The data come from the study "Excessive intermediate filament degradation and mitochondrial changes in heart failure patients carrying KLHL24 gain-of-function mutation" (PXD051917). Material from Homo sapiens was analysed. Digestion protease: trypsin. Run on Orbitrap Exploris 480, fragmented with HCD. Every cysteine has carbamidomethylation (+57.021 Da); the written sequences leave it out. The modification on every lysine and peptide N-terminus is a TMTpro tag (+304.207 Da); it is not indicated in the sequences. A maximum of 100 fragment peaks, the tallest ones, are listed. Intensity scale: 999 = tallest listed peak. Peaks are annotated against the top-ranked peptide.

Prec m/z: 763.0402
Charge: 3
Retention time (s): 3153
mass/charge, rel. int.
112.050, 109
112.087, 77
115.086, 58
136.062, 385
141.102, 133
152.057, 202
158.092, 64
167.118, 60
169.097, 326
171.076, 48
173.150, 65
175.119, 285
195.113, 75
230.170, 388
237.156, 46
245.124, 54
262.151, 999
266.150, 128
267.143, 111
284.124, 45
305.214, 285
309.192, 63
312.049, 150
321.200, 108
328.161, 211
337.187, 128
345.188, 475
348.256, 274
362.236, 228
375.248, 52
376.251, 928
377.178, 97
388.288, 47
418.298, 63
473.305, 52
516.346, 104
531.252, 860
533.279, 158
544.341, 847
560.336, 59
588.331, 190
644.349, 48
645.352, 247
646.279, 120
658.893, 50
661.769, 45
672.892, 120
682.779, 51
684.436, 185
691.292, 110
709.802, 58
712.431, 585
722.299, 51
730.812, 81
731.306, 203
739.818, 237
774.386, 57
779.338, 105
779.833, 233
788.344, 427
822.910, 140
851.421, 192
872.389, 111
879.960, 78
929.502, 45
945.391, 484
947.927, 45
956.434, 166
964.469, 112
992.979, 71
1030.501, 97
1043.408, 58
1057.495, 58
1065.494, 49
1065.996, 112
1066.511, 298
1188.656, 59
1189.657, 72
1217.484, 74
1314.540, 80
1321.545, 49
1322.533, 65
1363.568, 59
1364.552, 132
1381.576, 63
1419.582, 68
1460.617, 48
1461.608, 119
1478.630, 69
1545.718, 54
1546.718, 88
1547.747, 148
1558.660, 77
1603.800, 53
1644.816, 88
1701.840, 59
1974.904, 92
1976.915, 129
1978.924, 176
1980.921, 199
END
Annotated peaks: {"y1": 175.119, "y2": 262.151, "y3": 377.178, "y4": 533.279, "y4^2": 267.143, "y13": 1381.576, "y13^2": 691.292, "y14": 1478.630, "y14^2": 739.818, "y15^2": 788.344, "y17^2": 872.389, "y19^2": 956.434, "b1": 376.251, "b2": 473.305, "b3": 544.341, "b5": 712.431, "y1-NH3": 158.092, "y2-NH3": 245.124, "y13-H2O": 1363.568, "y13-NH3": 1364.552, "y13-NH3^2": 682.779, "y14-H2O": 1460.617, "y14-NH3": 1461.608, "y14-H2O^2": 730.812, "y14-NH3^2": 731.306, "y15-NH3": 1558.660, "y15-H2O^2": 779.338, "y15-NH3^2": 779.833, "y19-NH3^2": 947.927, "a1": 348.256, "a3": 516.346, "a5": 684.436, "PA-CO internal": 141.102, "PP-CO internal": 167.118, "PA internal": 169.097, "PP internal": 195.113, "PAP internal": 266.150, "PAPA internal": 337.187, "immonium R-NH3": 112.087, "intact tag": 305.214}
Shortlist:
  APAPAPPPSGSTSCGDRDSR | high, 99%
Chemical formula: C87[13C]7H152N28[15N]2O34S
Precursor mass error: +0.2 ppm
Intensity explained: 51%
Cleavages seen: 10 of 19
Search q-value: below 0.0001
Protein match: Splicing factor, arginine/serine-rich 19 (SCAF1, Q9H7N4)
Position in protein: 662-681
Observed mass: 2286.099 Da